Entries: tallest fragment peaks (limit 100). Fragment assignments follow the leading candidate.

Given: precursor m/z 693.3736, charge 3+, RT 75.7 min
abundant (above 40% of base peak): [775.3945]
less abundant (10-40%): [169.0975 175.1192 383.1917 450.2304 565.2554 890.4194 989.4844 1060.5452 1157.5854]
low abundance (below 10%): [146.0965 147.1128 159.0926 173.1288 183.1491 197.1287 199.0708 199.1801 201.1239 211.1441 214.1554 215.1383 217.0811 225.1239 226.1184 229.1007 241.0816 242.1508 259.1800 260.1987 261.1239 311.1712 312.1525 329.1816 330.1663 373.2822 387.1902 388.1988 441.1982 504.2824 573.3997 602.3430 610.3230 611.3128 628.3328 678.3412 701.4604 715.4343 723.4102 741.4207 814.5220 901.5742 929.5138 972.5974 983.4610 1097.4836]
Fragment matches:
mz,ion
147.1128,y1 +K
260.1987,y2 +L
373.2822,y3 +I
573.3997,y5 +SI
701.4604,y6 +Q
901.5742,y8 +SL
972.5974,y9 +A
504.2824,b4
226.1184,b2-H2O
Potential peptides:
1. DKFLSEEEQASLQSIILK	90%
Share of listed intensity explained: 10%; Bonds covered: 8 of 17; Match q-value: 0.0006; Order not fixed by the main ion series: D1-L4, S5-Q9, S11-L12, S14-I15

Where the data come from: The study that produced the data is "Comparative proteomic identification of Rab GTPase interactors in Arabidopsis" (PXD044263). The sample under study is from Arabidopsis thaliana. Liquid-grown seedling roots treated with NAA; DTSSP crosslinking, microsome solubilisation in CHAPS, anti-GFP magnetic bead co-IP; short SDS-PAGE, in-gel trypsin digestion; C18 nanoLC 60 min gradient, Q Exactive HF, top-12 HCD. Recorded for this sample: strain: Col-0; material: roots; treatment: naphthyl acetic acid; dose: 5 µM; time: 3 days after treatment (17 days growth); medium: 0.3x Murashige and Skoog, 1% sucrose, liquid; extract: anti-GFP co-immunoprecipitation of crosslinked microsomes. The protein sample was treated with trypsin for digestion.